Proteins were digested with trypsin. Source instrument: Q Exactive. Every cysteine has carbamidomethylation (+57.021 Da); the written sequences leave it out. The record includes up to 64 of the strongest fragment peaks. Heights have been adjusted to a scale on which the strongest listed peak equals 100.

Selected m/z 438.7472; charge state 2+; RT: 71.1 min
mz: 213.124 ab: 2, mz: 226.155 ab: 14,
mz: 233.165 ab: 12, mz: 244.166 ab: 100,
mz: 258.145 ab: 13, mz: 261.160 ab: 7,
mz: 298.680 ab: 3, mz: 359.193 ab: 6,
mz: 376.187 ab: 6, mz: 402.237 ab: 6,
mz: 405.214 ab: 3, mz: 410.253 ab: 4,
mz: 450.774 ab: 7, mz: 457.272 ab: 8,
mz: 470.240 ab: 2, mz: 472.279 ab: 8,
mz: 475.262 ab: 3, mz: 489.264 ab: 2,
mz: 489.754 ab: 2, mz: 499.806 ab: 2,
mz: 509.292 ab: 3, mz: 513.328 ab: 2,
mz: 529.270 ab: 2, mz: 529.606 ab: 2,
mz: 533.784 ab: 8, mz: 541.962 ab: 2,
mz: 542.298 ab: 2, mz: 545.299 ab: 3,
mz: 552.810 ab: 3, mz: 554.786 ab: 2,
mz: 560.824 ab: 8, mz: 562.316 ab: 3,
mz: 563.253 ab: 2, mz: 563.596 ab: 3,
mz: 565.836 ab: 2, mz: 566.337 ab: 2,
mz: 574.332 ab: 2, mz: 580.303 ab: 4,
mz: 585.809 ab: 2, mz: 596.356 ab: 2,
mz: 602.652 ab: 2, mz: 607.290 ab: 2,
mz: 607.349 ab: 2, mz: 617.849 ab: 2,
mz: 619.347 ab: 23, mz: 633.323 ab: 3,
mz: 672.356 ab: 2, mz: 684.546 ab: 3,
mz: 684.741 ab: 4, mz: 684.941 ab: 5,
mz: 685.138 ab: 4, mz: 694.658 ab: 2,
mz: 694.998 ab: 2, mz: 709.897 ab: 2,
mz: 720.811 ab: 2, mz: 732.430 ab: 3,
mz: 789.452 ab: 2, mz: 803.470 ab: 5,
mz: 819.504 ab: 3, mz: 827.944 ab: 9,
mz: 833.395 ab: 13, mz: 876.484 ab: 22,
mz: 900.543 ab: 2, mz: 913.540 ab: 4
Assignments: y2 +PK at 244.166 | y3 +D at 359.193 | y4 +L at 472.279 | y5 +F at 619.347 | y6 +L at 732.430 | y7 +G at 789.452 | b3 +SGL at 258.145 | b4 +F at 405.214 | b6 +LD at 633.323 | y2-H2O at 226.155 | precursor at 876.484 | internal LF-CO at 233.165 | internal LF at 261.160 | internal FLD at 376.187
Likeliest peptide: SGLFLDPK
Estimated probability: 99%
Other possibilities: none
Modifications: none; Chemical formula: C41H65N9O12; Monoisotopic mass: 875.4753 Da; Intensity explained: 56%; Cleavages seen: 6 of 7; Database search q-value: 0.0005; Neutral mass: 875.480 Da